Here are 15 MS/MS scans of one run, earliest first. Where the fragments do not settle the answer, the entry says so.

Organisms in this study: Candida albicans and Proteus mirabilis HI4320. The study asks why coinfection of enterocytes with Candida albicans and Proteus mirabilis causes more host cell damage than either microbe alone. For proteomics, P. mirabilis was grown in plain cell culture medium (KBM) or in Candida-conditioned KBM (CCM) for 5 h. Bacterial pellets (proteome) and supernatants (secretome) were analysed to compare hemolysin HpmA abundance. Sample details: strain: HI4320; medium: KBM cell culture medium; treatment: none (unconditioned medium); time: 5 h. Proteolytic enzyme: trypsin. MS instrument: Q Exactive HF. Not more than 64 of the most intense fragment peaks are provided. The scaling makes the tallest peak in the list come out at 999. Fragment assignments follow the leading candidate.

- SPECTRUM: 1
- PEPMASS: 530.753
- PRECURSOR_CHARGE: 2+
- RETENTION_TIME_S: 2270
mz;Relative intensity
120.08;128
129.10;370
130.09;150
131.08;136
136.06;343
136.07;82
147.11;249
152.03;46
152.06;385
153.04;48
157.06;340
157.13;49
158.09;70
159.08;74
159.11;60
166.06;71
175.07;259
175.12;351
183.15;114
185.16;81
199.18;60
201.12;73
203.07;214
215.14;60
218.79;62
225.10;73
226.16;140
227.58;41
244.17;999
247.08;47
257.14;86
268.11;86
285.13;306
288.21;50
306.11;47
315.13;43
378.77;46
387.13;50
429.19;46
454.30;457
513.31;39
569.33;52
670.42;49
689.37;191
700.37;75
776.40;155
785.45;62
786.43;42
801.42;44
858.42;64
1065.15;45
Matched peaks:
mz,ion
147.11,y1 +K
244.17,y2 +P
454.30,y4 +PL
569.33,y5 +D
700.37,y6 +M
801.42,y7 +T
203.07,b2 +SD
129.10,y1-H2O
130.09,y1-NH3
226.16,y2-H2O
175.07,a2
Suggested sequence: SDGTMDPLPK [99%]
Mods: none
Molecular formula: C44H73N11O17S
Calculated mass: 1059.4907 Da
Taxon: Proteus mirabilis
Observed mass: 1059.491 Da
Order not fixed by the main ion series: S1-D2, P7-L8

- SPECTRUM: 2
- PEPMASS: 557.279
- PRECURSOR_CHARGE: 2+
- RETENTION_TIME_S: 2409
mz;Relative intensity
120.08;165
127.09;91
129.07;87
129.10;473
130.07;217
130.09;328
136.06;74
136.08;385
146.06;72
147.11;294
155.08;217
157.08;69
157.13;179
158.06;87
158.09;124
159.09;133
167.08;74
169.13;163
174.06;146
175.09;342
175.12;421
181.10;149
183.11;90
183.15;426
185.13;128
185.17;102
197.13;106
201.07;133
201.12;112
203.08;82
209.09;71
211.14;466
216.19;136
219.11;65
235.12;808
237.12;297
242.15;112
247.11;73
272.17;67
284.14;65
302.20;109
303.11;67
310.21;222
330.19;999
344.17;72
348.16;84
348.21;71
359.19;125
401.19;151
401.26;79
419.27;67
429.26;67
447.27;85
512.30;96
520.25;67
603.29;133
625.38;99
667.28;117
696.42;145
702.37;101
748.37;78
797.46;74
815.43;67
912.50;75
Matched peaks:
mz,ion
147.11,y1 +K
520.25,y4 +GNW(+15.99)
667.28,y5 +M(+15.99)
235.12,b2 +HP
348.21,b3 +L
447.27,b4 +V
129.10,y1-H2O
130.09,y1-NH3
603.29,y5-CH4SO
330.19,b3-H2O
429.26,b4-H2O
310.21,int(PLV)
159.09,W immonium
Suggested sequence: HPLVM(+15.99)GNW(+15.99)K [70%]; alternatively other [30%]
Observed mass: 1112.543 Da

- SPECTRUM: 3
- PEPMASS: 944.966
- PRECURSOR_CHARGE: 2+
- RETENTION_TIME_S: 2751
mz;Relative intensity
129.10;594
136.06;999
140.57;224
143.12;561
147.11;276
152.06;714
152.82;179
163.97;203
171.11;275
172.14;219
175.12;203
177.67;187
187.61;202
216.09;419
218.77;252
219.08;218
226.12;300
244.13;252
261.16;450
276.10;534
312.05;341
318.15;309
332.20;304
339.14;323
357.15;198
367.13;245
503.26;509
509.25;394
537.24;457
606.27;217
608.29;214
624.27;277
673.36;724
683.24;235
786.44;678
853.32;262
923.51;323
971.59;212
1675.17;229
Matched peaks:
mz,ion
147.11,y1 +K
261.16,y2 +N
332.20,y3 +A
503.26,y5 +GN
673.36,y7 +GL
786.44,y8 +L
923.51,y9 +H
171.11,b2 +GL
537.24,b6
624.27,b7 +S
129.10,y1-H2O
244.13,y2-NH3
606.27,b7-H2O
143.12,a2
509.25,a6
339.14,int(GGHS)
357.15,int(GNAN)
367.13,int(N(+0.98)GGH)
Suggested sequence: GLN(+0.98)GGHSGGDIHLGLGNANK [90%]
Mods: deamidation on N3
Molecular formula: C78H125N27O28
Calculated mass: 1887.9187 Da
Taxon: Proteus mirabilis
Observed mass: 1887.917 Da
Order not fixed by the main ion series: G1-L2, N3-H6, G8-I11, G14-L15, G16-N17

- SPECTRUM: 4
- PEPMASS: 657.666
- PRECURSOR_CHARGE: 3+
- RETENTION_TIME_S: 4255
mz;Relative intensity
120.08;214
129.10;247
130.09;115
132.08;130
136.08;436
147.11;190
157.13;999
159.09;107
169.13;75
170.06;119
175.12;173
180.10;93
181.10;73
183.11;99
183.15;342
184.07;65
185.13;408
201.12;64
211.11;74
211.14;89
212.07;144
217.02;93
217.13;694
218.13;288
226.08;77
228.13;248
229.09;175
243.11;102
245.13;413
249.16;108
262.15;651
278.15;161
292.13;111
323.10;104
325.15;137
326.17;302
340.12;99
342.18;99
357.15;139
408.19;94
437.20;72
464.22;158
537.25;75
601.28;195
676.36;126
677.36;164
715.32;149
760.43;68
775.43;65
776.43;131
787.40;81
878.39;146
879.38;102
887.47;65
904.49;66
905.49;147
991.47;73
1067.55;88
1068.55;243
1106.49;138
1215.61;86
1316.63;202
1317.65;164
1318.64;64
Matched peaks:
mz,ion
147.11,y1 +K
278.15,y2 +M
464.22,y4 +GE
601.28,y5 +H
715.32,y6 +N
878.39,y7 +Y
991.47,y8 +I
1106.49,y9 +D
1316.63,y11 +PI
185.13,b2 +AI
129.10,y1-H2O
130.09,y1-NH3
157.13,a2
326.17,int(PID)
342.18,int(INN)
357.15,int(NNQ)
136.08,Y immonium
Suggested sequence: AIINNQPIDIYNHGEMK with an M+1 precursor [99%]
Mods: none
Molecular formula: C86H136N24O27S
Calculated mass: 1968.9727 Da
Taxon: Proteus mirabilis
Observed mass: 1969.976 Da (M+1 peak)
Order not fixed by the main ion series: A1-I2, I3-Q6, P7-I8, G14-E15

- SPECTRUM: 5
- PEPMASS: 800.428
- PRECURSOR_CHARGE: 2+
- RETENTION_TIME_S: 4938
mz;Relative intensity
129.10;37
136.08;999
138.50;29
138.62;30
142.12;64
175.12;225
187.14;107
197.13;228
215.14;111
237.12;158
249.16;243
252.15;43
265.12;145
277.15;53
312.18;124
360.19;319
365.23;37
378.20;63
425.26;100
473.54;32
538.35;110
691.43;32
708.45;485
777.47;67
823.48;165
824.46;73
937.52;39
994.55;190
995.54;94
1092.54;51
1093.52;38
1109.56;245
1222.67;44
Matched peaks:
mz,ion
175.12,y1 +R
312.18,y2 +H
425.26,y3 +L
538.35,y4 +L
708.45,y6 +GI
823.48,y7 +N(+0.98)
937.52,y8 +N
994.55,y9 +G
1109.56,y10 +D
1222.67,y11 +I
215.14,b2 +IT
378.20,b3 +Y
691.43,y6-NH3
1092.54,y10-NH3
197.13,b2-H2O
360.19,b3-H2O
187.14,a2
237.12,int(TY-CO)
249.16,int(YI-CO)
265.12,int(TY)
277.15,int(YI)
136.08,Y immonium
Suggested sequence: ITYIDGNN(+0.98)GILLHR [99%]
Mods: deamidation on N8
Molecular formula: C71H114N20O22
Calculated mass: 1598.8417 Da
Taxon: Proteus mirabilis
Observed mass: 1598.841 Da
Order not fixed by the main ion series: I1-T2, G9-I10

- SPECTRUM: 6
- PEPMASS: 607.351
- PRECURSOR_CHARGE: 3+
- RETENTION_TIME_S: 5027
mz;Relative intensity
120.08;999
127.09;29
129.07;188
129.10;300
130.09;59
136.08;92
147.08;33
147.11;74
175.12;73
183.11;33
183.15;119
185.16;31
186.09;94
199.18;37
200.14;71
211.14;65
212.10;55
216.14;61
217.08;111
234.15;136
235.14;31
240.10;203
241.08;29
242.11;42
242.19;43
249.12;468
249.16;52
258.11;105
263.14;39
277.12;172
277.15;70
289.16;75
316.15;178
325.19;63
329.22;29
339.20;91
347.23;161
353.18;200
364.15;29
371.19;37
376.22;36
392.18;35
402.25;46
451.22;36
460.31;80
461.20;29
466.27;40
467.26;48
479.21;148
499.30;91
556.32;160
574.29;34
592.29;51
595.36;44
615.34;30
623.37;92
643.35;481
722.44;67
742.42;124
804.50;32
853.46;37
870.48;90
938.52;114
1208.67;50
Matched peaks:
mz,ion
175.12,y1 +R
289.16,y3 +GG
402.25,y4 +L
499.30,y5 +P
556.32,y6 +G
643.35,y7 +S
742.42,y8 +V
870.48,y9 +Q
1208.67,y12 +PLQ
258.11,b2 +EQ
371.19,b3 +L
853.46,y9-NH3
240.10,b2-H2O
241.08,b2-NH3
353.18,b3-H2O
466.27,b4-H2O
804.50,b7-H2O
242.11,int(SGP)
325.19,int(GPLG)
339.20,int(PLQ)
467.26,int(PLQQ)
Suggested sequence: EQLLKPLQQVSGPLGGR [99%]
Mods: none
Molecular formula: C80H138N24O24
Calculated mass: 1819.0316 Da
Observed mass: 1819.031 Da
Order not fixed by the main ion series: E1-Q2, L4-K5, P6-Q8

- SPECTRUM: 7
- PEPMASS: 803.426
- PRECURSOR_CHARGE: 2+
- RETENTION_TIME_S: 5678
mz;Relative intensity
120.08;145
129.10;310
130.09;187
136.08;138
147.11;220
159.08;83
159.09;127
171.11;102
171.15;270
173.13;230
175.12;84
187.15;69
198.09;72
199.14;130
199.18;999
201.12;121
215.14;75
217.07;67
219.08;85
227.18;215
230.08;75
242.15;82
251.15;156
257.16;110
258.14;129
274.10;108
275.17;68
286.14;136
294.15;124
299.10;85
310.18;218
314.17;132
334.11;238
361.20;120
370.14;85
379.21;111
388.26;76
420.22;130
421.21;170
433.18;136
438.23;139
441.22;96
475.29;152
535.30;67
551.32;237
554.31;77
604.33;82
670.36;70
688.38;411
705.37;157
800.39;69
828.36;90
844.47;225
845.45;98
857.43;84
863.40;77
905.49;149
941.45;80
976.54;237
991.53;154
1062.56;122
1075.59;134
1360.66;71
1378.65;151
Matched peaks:
mz,ion
147.11,y1 +K
310.18,y2 +Y
438.23,y3 +Q
551.32,y4 +L
688.38,y5 +H
844.47,y7 +GV
991.53,y8 +F
1062.56,y9 +A
227.18,b2 +LL
129.10,y1-H2O
130.09,y1-NH3
420.22,y3-H2O
421.21,y3-NH3
1360.66,y13-H2O
800.39,b9-H2O
199.18,a2
159.08,int(SA)
171.11,int(LG)
230.08,int(GDG)
242.15,int(LQ)
251.15,int(HL)
286.14,int(LGD)
294.15,int(GVH)
379.21,int(HLQ)
441.22,int(FGVH)
120.08,F immonium
136.08,Y immonium
Suggested sequence: LLGDGSAFGVHLQYK with an M+1 precursor [99%]
Mods: none
Molecular formula: C74H113N19O21
Calculated mass: 1603.8358 Da
Taxon: Proteus mirabilis
Observed mass: 1604.837 Da (M+1 peak)
Order not fixed by the main ion series: G3-S6, G9-V10

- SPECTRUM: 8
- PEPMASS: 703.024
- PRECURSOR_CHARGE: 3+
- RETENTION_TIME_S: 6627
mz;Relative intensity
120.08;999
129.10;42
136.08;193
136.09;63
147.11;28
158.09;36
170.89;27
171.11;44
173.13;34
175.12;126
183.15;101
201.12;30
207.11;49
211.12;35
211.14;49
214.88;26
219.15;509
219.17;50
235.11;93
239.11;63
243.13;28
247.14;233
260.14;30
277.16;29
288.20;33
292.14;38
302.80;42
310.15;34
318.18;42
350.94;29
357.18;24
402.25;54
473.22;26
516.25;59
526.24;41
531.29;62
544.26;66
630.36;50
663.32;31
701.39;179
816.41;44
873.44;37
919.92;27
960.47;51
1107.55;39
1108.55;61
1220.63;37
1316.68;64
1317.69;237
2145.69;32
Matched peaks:
mz,ion
175.12,y1 +R
288.20,y2 +I
402.25,y3 +N
531.29,y4 +E
630.36,y5 +V
701.39,y6 +A
873.44,y8 +GN(+0.98)
960.47,y9 +S
1107.55,y10 +F
1220.63,y11 +I
1317.69,y12 +P
247.14,b2 +VF
318.18,b3 +A
158.09,y1-NH3
219.15,a2
171.11,int(AV)
207.11,int(AY-CO)
211.12,int(TH-CO)
235.11,int(AY)
239.11,int(TH)
292.14,int(ATH-H2O)
310.15,int(ATH)
120.08,F immonium
136.08,Y immonium
Suggested sequence: VFAYATHPIFSGN(+0.98)AVENIR [99%]
Mods: deamidation on N13
Molecular formula: C97H143N25O28
Calculated mass: 2106.0534 Da
Taxon: Proteus mirabilis
Observed mass: 2106.050 Da
Order not fixed by the main ion series: V1-F2, Y4-H7, G12-N13

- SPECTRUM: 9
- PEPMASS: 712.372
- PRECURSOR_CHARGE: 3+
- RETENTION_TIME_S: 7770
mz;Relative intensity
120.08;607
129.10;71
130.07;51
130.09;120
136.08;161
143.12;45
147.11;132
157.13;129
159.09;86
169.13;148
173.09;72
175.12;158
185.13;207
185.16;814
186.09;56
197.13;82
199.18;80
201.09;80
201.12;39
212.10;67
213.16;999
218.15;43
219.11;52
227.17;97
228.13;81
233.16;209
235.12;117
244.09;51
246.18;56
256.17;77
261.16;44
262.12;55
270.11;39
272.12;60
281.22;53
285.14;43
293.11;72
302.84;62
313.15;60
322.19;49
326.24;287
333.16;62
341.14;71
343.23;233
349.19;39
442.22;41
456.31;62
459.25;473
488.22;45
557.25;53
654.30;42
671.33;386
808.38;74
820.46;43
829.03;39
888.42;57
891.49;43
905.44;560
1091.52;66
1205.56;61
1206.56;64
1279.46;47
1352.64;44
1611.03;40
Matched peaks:
mz,ion
175.12,y1 +R
322.19,y2 +F
459.25,y3 +H
671.33,y5 +PD
808.38,y6 +H
905.44,y7 +P
1091.52,y8 +W
1205.56,y9 +N
213.16,b2 +VL
326.24,b3 +L
442.22,y3-NH3
557.25,y4-NH3
654.30,y5-NH3
888.42,y7-NH3
185.16,a2
173.09,int(TA)
186.09,int(QG)
199.18,int(LL-CO)
219.11,int(AF)
227.17,int(LL)
228.13,int(VQ)
235.12,int(PH)
262.12,int(FN)
285.14,int(HF)
333.16,int(AFN)
120.08,F immonium
159.09,W immonium
1206.56,y9 iso1
Suggested sequence: VLLVQGTAFNWPHPDHFR with an M+1 precursor [99%]
Mods: none
Molecular formula: C101H144N28O24
Calculated mass: 2133.0908 Da
Taxon: Proteus mirabilis
Observed mass: 2134.094 Da (M+1 peak)
Order not fixed by the main ion series: V1-L2, V4-F9, P14-D15

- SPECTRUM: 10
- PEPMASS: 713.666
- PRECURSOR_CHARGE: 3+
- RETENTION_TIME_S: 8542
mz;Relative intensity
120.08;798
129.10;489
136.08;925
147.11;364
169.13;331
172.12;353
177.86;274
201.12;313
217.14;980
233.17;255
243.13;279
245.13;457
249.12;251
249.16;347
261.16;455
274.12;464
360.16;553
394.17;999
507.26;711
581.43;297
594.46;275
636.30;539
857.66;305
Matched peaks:
mz,ion
147.11,y1 +K
394.17,y3 +C(+57.02)S
507.26,y4 +I
636.30,y5 +E
245.13,b2 +MI
360.16,b3 +D
129.10,y1-H2O
217.14,a2
201.12,int(LS)
243.13,int(LE)
274.12,int(IC(+57.02))
Suggested sequence: MIDLSEESLEENIEIC(+57.02)SK [90%]
Mods: carbamidomethylation on C16
Molecular formula: C88H147N21O36S2
Calculated mass: 2137.9759 Da
Taxon: Proteus mirabilis
Observed mass: 2137.976 Da
Order not fixed by the main ion series: M1-I2, L4-I13, C16-S17

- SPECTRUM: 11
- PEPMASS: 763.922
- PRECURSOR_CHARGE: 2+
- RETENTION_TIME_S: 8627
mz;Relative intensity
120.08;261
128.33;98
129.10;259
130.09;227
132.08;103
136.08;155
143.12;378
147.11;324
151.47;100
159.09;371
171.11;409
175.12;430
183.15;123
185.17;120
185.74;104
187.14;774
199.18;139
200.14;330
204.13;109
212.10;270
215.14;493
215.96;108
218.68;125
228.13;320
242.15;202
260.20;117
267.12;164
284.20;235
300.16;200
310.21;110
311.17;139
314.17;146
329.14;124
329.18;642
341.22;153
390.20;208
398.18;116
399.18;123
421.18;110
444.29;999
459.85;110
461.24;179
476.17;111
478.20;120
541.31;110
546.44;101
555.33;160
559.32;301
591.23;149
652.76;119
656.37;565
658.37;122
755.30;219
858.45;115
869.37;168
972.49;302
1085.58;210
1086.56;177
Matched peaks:
mz,ion
175.12,y1 +R
444.29,y4 +GVI
559.32,y5 +N(+0.98)
656.37,y6 +P
858.45,y8 +AM
972.49,y9 +N
1085.58,y10 +L
215.14,b2 +TI
329.18,b3 +N
311.17,b3-H2O
187.14,a2
341.22,int(INL)
Suggested sequence: TINLLNAMPN(+0.98)GVIR [99%]
Mods: deamidation on N10
Molecular formula: C66H115N19O20S
Calculated mass: 1525.8286 Da
Taxon: Proteus mirabilis
Observed mass: 1525.829 Da
Order not fixed by the main ion series: T1-I2, A7-M8, G11-I13

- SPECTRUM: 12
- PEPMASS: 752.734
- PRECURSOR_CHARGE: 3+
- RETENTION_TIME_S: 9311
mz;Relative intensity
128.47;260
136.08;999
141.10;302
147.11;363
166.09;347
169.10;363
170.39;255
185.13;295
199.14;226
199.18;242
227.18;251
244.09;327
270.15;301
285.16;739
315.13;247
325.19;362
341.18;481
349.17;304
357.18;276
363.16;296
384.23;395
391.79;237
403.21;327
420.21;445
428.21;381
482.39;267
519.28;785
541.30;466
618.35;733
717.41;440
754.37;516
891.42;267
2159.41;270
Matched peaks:
mz,ion
147.11,y1 +K
349.17,y3 +SD
420.21,y4 +A
519.28,y5 +V
618.35,y6 +V
717.41,y7 +V
169.10,b2 +PA
270.15,b3 +T
341.18,b4 +A
754.37,b9
166.09,y3-H2O 2+
141.10,a2
185.13,int(AL)
199.14,int(VV)
244.09,int(GAD)
285.16,int(NAV)
325.19,int(PLN)
357.18,int(LGAD)
384.23,int(NAVV)
136.08,Y immonium
Suggested sequence: PATALGADGPLNLYNAVVVASDK [90%]
Mods: none
Molecular formula: C100H162N26O33
Calculated mass: 2255.1798 Da
Taxon: Proteus mirabilis
Observed mass: 2255.180 Da
Order not fixed by the main ion series: P1-A2, L5-G9, P10-A16, S21-D22

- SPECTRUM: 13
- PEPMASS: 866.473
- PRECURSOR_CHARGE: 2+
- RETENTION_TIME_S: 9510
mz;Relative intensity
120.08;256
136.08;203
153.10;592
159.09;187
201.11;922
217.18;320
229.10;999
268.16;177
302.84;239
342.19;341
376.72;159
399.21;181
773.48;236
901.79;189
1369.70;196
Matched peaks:
mz,ion
773.48,y7
229.10,b2 +PM
342.19,b3 +L
201.11,a2
Suggested sequence: PMLATGGSMIATIDLLK [60%]; alternatively other [40%]
Observed mass: 1730.931 Da

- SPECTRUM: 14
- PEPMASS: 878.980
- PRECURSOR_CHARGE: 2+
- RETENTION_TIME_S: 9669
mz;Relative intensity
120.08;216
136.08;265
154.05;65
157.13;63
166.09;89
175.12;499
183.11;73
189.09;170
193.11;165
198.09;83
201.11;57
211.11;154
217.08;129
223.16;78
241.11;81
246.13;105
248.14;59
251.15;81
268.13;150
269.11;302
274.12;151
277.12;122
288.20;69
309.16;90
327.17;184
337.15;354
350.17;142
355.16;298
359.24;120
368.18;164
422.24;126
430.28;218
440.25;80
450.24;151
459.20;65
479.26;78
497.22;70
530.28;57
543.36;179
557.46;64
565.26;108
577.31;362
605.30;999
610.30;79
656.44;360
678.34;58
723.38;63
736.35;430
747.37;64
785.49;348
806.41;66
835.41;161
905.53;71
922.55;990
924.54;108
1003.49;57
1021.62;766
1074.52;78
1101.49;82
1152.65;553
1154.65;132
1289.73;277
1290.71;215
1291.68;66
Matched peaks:
mz,ion
175.12,y1 +R
288.20,y2 +L
359.24,y3 +A
430.28,y4 +A
543.36,y5 +I
656.44,y6 +L
785.49,y7 +E
922.55,y8 +H
1021.62,y9 +V
1152.65,y10 +M
211.11,b2 +LN(-17.03)
268.13,b3 +G
355.16,b4 +S
605.30,b6 +IH
736.35,b7 +M
835.41,b8 +V
905.53,y8-NH3
337.15,b4-H2O
450.24,b5-H2O
183.11,a2
327.17,a4
577.31,a6
223.16,int(IH-CO)
241.11,int(HM-CO)
251.15,int(IH)
269.11,int(HM)
368.18,int(HMV)
479.26,int(VHEL)
Suggested sequence: LN(-17.03)GSIHMVHELIAALR [75%]; alternatively other [25%]
Observed mass: 1755.945 Da

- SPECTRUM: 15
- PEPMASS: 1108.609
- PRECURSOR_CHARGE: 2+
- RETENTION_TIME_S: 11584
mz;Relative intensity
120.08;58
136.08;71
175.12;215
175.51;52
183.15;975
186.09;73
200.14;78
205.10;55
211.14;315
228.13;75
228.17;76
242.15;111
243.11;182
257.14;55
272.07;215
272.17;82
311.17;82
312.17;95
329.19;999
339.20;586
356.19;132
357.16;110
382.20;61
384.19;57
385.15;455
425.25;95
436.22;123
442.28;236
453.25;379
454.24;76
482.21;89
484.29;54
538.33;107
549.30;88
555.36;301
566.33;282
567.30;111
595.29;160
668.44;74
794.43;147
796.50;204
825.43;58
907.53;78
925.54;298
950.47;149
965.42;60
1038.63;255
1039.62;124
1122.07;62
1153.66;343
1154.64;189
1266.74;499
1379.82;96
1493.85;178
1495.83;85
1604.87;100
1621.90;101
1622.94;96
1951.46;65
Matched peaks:
mz,ion
175.12,y1 +R
272.17,y2 +P
329.19,y3 +G
442.28,y4 +I
555.36,y5 +L
668.44,y6 +I
796.50,y7 +Q
925.54,y8 +E
1038.63,y9 +I
1153.66,y10 +D
1266.74,y11 +L
1379.82,y12 +I
1493.85,y13 +N
1621.90,y14 +Q
272.07,b2 +C(+57.02)Q(-17.03)
385.15,b3 +L
482.21,b4 +P
595.29,b5 +I
950.47,b8 +QNI
312.17,y3-NH3
425.25,y4-NH3
538.33,y5-NH3
907.53,y8-H2O
1604.87,y14-NH3
357.16,a3
567.30,a5
183.15,int(LP-CO)
200.14,int(NI-CO)
211.14,int(LP)
228.13,int(NI)
242.15,int(IQ)
243.11,int(QN)
339.20,int(PIQ)
356.19,int(IQN)
453.25,int(PIQN)
566.33,int(PIQNI)
Suggested sequence: C(+57.02)Q(-17.03)LPIQNILDIEQILIGPR [75%]; alternatively other [25%]
Observed mass: 2215.203 Da